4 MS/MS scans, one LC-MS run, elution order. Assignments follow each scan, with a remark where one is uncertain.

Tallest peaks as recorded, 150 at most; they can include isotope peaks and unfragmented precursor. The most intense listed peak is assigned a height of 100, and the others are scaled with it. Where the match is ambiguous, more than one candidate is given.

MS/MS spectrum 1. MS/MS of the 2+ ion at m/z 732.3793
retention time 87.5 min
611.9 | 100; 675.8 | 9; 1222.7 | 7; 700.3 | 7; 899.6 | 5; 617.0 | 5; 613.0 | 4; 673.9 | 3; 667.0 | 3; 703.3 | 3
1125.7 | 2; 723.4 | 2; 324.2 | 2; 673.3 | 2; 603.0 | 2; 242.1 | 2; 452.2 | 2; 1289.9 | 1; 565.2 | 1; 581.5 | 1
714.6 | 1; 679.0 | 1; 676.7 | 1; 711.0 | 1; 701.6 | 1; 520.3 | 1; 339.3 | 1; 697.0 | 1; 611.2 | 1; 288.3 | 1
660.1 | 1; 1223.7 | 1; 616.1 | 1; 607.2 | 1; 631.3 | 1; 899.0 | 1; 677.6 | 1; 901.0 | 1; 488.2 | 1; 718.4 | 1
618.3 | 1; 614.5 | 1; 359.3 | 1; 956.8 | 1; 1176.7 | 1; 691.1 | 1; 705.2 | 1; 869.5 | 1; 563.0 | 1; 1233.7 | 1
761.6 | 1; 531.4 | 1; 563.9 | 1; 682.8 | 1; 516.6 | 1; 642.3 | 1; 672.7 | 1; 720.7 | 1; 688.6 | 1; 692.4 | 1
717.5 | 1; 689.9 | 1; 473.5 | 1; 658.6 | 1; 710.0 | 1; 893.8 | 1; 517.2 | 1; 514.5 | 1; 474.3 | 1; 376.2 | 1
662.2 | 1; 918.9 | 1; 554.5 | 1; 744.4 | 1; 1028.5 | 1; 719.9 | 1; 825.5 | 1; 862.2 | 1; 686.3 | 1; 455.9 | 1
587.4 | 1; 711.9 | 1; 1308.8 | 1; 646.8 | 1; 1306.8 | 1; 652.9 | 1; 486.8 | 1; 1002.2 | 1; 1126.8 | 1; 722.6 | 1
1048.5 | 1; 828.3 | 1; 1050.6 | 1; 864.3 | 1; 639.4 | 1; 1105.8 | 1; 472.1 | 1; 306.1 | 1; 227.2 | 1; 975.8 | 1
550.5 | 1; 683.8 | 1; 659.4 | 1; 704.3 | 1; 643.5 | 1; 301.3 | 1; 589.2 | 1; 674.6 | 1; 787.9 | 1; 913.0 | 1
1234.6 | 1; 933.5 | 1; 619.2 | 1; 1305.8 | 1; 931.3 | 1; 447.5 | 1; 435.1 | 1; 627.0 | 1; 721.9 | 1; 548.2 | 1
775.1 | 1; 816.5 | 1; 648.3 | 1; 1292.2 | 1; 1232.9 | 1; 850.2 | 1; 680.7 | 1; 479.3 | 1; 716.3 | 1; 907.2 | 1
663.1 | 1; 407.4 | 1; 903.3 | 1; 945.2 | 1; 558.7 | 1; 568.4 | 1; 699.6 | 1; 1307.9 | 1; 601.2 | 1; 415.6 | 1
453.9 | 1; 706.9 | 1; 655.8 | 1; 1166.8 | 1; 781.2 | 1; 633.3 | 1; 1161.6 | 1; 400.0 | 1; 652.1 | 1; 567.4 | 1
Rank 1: [Acetyl]-AQPPEPVSQEALR
Posterior probability: 0.98
Elemental formula: C63H102N18O22
Calculated monoisotopic mass: 1462.7416 Da
Bonds covered: 5 of 12
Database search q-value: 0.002
Observed mass: 1462.744 Da
Peak identities: 611.9 (y11++), 667.0 (y12-H2O++), 675.8 (y12++), 703.3 (y6+), 704.3 (y6+ isotope), 723.4 (precursor-H2O++), 899.6 (y8+), 1125.7 (y10+), 1126.8 (y10+ isotope), 1222.7 (y11+), 1223.7 (y11+ isotope)

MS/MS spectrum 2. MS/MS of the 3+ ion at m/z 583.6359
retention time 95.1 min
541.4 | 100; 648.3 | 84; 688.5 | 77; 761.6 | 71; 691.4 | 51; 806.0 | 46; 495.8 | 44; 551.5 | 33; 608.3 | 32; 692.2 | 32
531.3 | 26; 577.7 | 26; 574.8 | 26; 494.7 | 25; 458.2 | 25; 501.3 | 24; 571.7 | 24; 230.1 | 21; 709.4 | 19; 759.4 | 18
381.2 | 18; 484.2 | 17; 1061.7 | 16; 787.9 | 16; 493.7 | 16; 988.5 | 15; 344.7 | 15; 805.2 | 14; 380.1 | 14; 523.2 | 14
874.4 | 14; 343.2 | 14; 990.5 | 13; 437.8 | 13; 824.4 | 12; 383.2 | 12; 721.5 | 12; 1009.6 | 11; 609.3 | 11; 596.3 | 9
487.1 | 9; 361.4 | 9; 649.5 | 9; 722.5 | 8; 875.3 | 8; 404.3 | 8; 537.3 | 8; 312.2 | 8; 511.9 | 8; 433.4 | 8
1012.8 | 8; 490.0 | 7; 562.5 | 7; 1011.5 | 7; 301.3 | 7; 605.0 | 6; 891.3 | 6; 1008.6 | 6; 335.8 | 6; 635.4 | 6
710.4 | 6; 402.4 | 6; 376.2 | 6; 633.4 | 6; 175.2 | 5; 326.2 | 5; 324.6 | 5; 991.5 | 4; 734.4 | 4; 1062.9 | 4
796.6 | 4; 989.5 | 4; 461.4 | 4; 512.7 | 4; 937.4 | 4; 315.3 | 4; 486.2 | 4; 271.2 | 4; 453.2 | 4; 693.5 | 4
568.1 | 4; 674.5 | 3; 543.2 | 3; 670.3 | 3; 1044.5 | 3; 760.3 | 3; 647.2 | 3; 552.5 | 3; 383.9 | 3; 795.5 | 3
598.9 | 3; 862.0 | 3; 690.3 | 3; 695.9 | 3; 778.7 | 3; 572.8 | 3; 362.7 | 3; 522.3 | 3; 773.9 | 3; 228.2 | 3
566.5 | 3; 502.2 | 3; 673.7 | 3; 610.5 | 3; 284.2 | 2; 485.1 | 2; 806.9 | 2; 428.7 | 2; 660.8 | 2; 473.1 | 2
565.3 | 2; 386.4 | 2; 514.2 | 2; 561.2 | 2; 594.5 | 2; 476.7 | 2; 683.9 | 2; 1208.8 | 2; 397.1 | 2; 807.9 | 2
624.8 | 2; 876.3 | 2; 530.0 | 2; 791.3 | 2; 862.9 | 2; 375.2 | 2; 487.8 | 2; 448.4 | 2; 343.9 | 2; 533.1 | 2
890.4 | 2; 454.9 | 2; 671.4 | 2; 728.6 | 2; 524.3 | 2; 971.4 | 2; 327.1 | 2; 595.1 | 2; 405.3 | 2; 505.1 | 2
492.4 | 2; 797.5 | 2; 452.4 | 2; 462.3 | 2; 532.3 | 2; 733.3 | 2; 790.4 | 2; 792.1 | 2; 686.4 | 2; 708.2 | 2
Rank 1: [TMT6plex]-WDETINM[Oxidation]RVPSR
Posterior probability: 0.25
Not ruled out: something else, probability 0.75
Observed mass: 1747.886 Da
Peak identities: 175.2 (y1+), 458.2 (y4+), 494.7 (b6++ or y8++), 531.3 (b2+), 532.3 (b2+ isotope), 761.6 (y6+ or b4+), 787.9 (b11++), 874.4 (b5+), 875.3 (b5+ isotope), 988.5 (b6+ or y8+)

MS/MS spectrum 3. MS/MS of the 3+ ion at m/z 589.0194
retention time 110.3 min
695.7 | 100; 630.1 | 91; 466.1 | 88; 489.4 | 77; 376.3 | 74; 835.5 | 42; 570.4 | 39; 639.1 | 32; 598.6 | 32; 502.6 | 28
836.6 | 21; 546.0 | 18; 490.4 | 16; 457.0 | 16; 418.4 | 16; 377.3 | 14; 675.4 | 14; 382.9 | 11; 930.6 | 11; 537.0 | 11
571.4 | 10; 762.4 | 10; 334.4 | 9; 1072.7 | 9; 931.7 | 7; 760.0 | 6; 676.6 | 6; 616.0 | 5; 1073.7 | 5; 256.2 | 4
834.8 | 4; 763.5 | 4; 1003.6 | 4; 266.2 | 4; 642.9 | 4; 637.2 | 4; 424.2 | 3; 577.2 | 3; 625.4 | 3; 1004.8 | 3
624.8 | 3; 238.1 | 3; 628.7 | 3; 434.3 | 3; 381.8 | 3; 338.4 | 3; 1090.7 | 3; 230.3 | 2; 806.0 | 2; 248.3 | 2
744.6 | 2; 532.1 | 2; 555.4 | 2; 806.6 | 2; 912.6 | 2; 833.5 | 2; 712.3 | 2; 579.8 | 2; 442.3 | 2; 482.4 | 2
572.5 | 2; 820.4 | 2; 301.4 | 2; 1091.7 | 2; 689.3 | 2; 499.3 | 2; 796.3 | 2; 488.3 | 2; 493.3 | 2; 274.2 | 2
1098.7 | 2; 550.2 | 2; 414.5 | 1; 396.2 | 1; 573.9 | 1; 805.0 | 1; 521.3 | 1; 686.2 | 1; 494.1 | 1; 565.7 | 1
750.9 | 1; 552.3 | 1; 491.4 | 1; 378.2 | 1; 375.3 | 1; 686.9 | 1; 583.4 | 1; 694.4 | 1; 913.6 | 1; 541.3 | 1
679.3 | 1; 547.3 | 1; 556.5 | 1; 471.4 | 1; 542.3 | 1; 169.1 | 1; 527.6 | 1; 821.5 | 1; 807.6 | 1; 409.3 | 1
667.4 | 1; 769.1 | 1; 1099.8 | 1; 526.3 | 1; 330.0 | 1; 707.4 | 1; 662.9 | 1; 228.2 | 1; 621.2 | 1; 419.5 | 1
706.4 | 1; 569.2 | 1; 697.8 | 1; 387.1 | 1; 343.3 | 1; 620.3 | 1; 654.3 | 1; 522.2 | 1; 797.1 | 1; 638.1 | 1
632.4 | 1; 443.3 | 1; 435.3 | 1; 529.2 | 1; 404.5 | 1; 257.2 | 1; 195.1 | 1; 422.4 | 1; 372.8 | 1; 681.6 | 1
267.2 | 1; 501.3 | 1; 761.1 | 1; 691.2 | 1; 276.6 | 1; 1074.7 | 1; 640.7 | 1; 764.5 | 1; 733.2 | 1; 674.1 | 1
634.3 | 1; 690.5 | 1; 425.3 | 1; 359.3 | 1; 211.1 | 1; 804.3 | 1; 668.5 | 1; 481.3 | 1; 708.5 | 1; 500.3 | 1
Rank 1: not identified
Observed mass: 1764.036 Da

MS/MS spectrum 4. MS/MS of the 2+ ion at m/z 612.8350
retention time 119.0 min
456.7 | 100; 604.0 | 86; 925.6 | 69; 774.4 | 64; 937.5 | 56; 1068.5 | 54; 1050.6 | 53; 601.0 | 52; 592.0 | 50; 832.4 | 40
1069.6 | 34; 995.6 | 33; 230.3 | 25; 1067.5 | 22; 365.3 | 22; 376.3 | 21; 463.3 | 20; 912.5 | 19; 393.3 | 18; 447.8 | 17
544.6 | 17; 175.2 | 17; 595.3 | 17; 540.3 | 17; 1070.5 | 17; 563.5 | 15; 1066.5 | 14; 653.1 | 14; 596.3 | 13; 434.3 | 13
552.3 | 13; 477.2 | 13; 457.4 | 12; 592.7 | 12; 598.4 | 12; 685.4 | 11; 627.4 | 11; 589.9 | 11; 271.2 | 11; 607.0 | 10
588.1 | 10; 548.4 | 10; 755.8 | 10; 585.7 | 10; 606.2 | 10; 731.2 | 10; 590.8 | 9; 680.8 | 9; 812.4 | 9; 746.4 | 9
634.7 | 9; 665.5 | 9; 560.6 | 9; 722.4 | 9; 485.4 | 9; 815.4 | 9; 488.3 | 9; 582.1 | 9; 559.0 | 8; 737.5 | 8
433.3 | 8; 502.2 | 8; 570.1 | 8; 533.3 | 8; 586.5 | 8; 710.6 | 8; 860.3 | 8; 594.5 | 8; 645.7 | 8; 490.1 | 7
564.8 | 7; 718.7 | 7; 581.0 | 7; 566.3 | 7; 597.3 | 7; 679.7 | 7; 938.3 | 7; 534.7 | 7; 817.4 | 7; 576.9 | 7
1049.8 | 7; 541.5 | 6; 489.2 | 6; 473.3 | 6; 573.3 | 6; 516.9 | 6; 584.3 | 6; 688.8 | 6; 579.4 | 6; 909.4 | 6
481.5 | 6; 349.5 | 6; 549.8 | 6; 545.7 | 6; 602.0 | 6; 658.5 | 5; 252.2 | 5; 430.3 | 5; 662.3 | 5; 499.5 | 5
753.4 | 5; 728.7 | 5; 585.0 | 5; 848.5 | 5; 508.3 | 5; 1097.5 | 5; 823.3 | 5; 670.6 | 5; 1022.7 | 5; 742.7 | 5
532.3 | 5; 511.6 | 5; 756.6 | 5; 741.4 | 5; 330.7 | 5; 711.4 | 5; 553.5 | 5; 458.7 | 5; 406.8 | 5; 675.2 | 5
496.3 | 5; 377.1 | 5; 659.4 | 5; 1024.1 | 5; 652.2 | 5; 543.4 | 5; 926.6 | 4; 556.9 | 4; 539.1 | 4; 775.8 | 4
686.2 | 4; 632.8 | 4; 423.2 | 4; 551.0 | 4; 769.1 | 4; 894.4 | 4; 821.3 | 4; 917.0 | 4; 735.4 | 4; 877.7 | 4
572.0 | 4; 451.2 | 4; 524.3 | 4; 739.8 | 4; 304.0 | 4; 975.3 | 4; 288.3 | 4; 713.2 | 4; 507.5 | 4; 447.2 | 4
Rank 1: [TMT6plex]-YFSFYLR
Posterior probability: 0.85
Not ruled out: something else, probability 0.15
Elemental formula: C59[13C]4H86N11[15N]O13
Calculated monoisotopic mass: 1223.6542 Da
Bonds covered: 6 of 6
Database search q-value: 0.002
Observed mass: 1223.655 Da
Peak identities: 175.2 (y1+), 271.2 (y2-NH3+), 365.3 (a1+), 393.3 (b1+), 433.3 (y3-H2O+), 434.3 (y3-NH3+), 451.2 (y3+), 540.3 (b2+), 598.4 (y4+), 604.0 (precursor-H2O++), 627.4 (b3+), 685.4 (y5+), 746.4 (a4+), 774.4 (b4+), 815.4 (y6-NH3+), 832.4 (y6+), 937.5 (b5+), 938.3 (b5+ isotope), 1050.6 (b6+)

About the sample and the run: Sample origin: Paratrimastix pyriformis. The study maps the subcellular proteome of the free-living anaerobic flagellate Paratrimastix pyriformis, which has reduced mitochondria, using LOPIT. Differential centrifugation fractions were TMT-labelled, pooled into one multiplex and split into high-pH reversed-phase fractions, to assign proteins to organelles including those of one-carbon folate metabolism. Experimental condition: material: cells; tmt channels: differential centrifugation subcellular fractions (LOPIT). Proteolytic enzyme: trypsin. Instrument: Orbitrap Fusion, CID. Fragment masses are of low resolution, good to about 0.5 m/z.